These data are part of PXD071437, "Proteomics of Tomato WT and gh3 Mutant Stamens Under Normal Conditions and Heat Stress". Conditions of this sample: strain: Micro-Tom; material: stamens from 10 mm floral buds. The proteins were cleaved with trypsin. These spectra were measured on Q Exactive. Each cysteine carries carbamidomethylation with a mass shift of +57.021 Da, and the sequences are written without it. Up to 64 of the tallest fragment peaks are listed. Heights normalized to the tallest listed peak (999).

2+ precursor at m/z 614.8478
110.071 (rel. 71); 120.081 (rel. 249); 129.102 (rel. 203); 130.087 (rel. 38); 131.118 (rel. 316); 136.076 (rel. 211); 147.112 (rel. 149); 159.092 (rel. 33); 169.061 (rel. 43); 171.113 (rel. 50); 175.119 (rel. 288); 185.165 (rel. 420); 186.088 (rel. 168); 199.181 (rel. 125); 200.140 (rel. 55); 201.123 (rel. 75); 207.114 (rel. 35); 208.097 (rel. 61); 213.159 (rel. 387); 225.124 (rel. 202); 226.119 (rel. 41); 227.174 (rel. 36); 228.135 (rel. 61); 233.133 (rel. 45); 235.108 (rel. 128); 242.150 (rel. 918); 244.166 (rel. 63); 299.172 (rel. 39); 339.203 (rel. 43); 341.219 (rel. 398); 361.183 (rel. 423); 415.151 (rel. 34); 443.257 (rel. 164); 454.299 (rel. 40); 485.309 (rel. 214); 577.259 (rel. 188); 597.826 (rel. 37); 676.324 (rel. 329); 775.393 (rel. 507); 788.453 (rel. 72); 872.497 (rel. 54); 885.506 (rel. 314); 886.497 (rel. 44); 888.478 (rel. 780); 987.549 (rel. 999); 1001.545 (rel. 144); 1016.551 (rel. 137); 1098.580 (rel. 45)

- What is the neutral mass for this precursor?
  Result 1227.681 Da; calc: (m/z − 1.00728) × 2.

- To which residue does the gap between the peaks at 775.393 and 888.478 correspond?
  Observed 113.085, residue mass 113.084, matched to leucine or isoleucine (L/I).

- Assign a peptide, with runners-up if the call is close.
  IQVIVVTDGER (0.99)

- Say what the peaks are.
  [(987.549, "y9"), (242.150, "b2"), (888.478, "y8"), (775.393, "y7"), (361.183, "y3"), (185.165, "int. VI-CO"), (341.219, "b3"), (213.159, "int. VI"), (676.324, "y6"), (175.119, "y1"), (225.124, "b2-NH3"), (577.259, "y5"), (201.123, "int. VT"), (228.135, "int. QV"), (200.140, "int. QV-CO"), (1098.580, "y10-NH3"), (454.299, "b4")]

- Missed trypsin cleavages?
  No site was missed.

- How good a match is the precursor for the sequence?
  Error -1.0 ppm vs. calculated m/z 614.8484.

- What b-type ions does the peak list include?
  b2, b3 and b4.

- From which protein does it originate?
  NADP-dependent malic enzyme, chloroplastic (P37222), residues 166 to 176; the same sequence is also encoded elsewhere (other genes: 8).